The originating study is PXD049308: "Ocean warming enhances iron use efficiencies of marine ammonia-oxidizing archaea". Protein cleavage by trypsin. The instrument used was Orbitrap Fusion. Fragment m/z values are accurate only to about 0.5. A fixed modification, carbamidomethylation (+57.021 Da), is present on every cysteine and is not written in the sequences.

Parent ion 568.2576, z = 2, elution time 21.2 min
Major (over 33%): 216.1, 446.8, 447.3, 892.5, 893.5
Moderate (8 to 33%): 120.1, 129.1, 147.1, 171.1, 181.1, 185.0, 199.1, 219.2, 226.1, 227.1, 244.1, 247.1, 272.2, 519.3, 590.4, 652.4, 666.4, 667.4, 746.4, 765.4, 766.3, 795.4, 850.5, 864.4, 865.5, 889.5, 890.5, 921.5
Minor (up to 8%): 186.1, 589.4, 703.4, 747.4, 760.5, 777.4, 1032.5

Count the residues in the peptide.
Its length is 9 residues.

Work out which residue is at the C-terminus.
That is lysine (K).

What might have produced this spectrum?
NEPEFGWEK
Probability: 0.99
Other possibilities: none

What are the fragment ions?
  120.1 imm(F)
  129.1 y1-H2O
  147.1 y1
  216.1 a2
  226.1 b2-H2O
  244.1 b2
  446.8 y7++
  519.3 y4
  589.4 a5
  666.4 y5
  667.4 y5 isotope
  777.4 y6-H2O
  795.4 y6
  892.5 y7
  893.5 y7 isotope

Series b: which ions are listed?
b2.

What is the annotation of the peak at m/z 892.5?
Peak m/z 892.5 -> y7: the last 7 residues (PEFGWEK), charge 1+.